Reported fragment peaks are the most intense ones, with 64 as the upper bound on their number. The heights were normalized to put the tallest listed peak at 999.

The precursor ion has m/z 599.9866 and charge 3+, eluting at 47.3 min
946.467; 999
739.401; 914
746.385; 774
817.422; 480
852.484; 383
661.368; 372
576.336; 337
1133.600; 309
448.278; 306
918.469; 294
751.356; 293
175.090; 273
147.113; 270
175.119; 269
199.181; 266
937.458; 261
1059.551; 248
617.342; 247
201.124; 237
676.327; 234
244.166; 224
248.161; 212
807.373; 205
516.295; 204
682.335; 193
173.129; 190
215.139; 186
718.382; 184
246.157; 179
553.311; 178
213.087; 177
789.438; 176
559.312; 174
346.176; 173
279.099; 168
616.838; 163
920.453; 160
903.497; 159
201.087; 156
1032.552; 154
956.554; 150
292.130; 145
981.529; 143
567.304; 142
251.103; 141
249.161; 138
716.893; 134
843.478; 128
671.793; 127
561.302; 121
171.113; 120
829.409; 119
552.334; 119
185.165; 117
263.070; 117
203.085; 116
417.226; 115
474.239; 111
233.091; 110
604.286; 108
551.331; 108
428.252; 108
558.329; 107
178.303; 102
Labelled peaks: 946.467 b8, 739.401 y6, 746.385 b6, 817.422 b7, 852.484 y7, 576.336 y5, 448.278 y4, 918.469 a8, 147.113 y1, 1059.551 b9, 617.342 b5, 201.124 internal-VT, 248.161 y2, 516.295 b4, 173.129 internal-VT-CO, 215.139 internal-LT, 559.312 y5-NH3, 201.087 internal-EA, 292.130 internal-YQ, 981.529 y8, 417.226 b3, 558.329 y5-H2O
Candidate peptides:
#1 RPYVTEAELYQSLTK: very high, 99%
Mods: none | Chemical formula: C81H128N20O26 | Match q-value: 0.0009 | Residues whose order the peaks leave open: R1-Y3, S12-L13

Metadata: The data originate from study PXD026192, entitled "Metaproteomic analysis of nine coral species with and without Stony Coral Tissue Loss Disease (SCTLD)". Sample details: organism: Pseudodiploria clivosa; material: coral nubbin (tissue with skeleton). Cleavage enzyme: trypsin. MS instrument: Orbitrap Fusion Lumos.